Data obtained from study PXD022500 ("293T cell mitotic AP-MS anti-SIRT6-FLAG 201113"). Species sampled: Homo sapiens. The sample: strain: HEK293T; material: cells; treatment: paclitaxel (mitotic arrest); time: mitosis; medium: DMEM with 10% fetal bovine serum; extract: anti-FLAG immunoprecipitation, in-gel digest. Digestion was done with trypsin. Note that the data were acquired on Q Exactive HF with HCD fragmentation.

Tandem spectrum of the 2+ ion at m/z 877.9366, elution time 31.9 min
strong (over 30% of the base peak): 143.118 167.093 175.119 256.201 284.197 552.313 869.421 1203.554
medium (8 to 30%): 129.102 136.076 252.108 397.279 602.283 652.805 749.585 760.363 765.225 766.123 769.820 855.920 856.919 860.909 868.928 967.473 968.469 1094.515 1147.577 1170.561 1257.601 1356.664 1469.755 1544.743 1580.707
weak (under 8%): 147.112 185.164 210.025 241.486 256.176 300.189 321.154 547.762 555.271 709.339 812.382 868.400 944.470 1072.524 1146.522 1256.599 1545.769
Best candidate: H(+57.02)GFRQEYLDTLYR
Confidence: 45%
Other contenders: (+57.02)-HGFRQEYLDTLYR [15%]
Fragment ions under the best match: 552.31 is y4, 869.42 is parent-NH3^2, 1203.55 is b9, 167.09 is a1, 175.12 is y1, 1356.66 is y10, 868.93 is parent-H2O^2, 252.11 is b2, 136.08 is Imm-Y, 602.28 is b9^2, 652.81 is b10^2, 1072.52 is y8, 709.34 is b11^2, 321.15 is y2-NH3, 812.38 is b6, 555.27 is b4